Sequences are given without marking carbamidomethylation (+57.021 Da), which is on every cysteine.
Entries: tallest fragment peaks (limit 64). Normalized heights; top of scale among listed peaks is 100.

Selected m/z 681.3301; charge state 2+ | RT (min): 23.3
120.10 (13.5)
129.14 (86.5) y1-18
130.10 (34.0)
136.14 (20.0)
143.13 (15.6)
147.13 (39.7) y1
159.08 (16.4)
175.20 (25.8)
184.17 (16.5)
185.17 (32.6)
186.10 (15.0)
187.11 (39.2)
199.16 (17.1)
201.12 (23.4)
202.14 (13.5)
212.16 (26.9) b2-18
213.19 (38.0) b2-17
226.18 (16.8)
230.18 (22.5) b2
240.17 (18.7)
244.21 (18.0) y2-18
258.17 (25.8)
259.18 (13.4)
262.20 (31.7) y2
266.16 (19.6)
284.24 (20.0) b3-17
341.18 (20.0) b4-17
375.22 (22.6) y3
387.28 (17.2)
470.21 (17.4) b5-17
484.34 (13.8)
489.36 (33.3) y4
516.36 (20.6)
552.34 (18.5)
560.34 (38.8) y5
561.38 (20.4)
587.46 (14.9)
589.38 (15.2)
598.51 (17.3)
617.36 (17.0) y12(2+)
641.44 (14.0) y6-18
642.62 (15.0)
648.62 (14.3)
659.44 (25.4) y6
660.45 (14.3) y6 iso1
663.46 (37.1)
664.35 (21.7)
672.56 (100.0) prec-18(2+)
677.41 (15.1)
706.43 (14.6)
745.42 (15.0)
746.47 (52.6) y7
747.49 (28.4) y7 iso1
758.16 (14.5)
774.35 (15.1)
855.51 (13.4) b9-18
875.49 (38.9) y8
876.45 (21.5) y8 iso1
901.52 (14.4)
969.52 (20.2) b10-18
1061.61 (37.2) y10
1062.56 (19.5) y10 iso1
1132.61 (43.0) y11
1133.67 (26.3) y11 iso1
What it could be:
  QTAGEESVANLDK, 99%
Chemical formula: C55H92N16O24; Theoretical neutral mass: 1360.6470 Da; Mass error: -1.0 ppm; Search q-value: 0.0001; Source protein: Succinate dehydrogenase [ubiquinone] flavoprotein subunit, mitochondrial (A0A913WVK5); Location: 486-498; Precursor neutral mass: 1360.646 Da; Residues whose order the peaks leave open: G4-E5

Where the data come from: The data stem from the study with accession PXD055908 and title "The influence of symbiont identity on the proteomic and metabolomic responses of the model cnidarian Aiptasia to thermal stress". Species: Exaiptasia diaphana. Sample details: material: host tissue fraction (symbionts removed). The proteins underwent trypsin digestion. Measured on Orbitrap Fusion Lumos (HCD). The fragment scans are low resolution (about ±0.5 m/z).